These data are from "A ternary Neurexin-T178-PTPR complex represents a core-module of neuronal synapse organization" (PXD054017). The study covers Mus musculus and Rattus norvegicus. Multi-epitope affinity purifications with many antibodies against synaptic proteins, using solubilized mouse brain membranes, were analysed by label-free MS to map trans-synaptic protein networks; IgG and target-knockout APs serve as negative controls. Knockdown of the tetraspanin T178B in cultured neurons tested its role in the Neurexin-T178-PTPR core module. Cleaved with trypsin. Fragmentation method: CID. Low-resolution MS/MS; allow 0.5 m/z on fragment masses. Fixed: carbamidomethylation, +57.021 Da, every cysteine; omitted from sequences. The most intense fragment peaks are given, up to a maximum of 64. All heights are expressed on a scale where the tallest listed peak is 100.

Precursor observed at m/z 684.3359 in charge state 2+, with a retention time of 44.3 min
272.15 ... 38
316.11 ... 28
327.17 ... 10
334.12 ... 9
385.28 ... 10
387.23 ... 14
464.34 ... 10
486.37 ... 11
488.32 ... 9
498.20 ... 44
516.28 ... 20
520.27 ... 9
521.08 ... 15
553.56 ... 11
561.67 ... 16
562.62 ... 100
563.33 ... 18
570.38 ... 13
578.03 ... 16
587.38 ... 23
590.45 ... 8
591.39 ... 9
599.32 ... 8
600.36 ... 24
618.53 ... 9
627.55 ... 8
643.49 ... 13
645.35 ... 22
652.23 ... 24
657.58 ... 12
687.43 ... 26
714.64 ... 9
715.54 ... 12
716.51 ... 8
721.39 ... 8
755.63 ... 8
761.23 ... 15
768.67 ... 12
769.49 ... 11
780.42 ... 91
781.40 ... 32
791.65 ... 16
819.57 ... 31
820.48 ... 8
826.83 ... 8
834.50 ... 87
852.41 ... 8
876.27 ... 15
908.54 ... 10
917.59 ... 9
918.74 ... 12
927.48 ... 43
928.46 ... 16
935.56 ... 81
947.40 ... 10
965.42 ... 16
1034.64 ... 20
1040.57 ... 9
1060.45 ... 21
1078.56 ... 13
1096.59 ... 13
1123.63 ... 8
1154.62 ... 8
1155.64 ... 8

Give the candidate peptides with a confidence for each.
1. EGM[Oxidation]VTFSNTLPR (0.99)

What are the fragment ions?
272.15 is y2 | 316.11 is b3-H2O | 334.12 is b3 | 385.28 is y3 | 486.37 is y4 | 516.28 is b5-H2O | 591.39 is y10++ | 600.36 is y5 | 687.43 is y6 | 834.50 is y7 | 935.56 is y8 | 965.42 is b9-H2O | 1034.64 is y9 | 1078.56 is b10-H2O | 1096.59 is b10